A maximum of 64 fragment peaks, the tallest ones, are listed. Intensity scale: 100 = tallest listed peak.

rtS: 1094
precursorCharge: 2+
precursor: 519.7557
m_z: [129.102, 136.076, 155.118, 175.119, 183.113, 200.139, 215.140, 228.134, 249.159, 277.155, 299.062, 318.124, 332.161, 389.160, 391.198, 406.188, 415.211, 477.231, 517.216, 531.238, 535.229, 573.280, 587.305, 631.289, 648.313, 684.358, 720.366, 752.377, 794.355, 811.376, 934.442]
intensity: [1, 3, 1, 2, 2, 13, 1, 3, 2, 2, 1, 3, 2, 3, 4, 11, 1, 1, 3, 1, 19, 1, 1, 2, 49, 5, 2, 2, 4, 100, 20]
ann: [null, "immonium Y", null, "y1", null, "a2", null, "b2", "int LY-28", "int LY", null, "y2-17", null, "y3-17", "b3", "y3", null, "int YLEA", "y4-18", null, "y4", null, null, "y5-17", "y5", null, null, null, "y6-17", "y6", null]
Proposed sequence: NLYLEAC(+57.02)R
Estimated probability: 99%
Competing matches: none found
Monoisotopic mass: 1037.4964 Da
Mass error: +0.4 ppm
Bonds covered: 5 of 7
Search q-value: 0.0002
From protein: NADH dehydrogenase [ubiquinone] 1 alpha subcomplex subunit 6 (PPAR00522_LOCUS435, A0A7S0UM40)
Protein positions: 25-32
Observed mass: 1037.497 Da
Order taken from the database: N1-L2, A6-C7

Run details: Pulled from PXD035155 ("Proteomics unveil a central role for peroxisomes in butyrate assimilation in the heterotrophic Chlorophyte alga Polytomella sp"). Sample organism: Polytomella sp. SAG 198.80. Sample conditions: strain: SAG 198.80; material: cells; medium: HBP medium with butyrate (1 gC/L); time: exponential growth phase. The digest was prepared with trypsin. What were the spectra measured on? Q Exactive HF.